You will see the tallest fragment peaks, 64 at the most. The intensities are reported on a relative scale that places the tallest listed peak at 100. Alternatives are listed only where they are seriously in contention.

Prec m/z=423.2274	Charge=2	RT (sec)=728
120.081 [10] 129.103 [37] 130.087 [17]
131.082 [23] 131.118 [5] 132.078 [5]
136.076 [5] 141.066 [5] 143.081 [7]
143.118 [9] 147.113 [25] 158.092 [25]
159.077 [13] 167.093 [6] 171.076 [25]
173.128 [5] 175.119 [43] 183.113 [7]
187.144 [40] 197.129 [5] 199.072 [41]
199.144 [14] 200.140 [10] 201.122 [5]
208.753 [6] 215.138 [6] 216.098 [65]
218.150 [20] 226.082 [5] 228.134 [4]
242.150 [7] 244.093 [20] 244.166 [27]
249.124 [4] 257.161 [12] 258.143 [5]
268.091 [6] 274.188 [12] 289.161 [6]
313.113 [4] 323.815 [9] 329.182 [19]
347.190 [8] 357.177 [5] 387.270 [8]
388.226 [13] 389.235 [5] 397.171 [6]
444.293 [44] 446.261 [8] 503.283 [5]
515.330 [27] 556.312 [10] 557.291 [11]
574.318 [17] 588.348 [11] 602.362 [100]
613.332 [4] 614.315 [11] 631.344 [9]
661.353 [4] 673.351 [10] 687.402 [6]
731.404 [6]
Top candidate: (cam)-GESAGLVR (confidence 80%); GE(cam)SAGLVR (confidence 10%)
Protein match: Inter-alpha-trypsin inhibitor heavy chain H4 (ITIH4, Q3T052)
Fragment matches (first sequence): y6 (602.362), a2 (216.098), y4 (444.293), y1 (175.119), y5 (515.330), y1-17 (158.092), b2 (244.093), int SAGL (329.182), y2-17 (257.161), y2 (274.188), y3 (387.270), int AGL (242.150), y7 (731.404), b2-18 (226.082), b3-18 (313.113)

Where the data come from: Sample origin: Megalocytivirus sp. Experimental condition: strain: FD201807; material: supernatant of virus-infected cells; genome: OQ475017. Protease: trypsin. Acquisition: HCD on Q Exactive HF.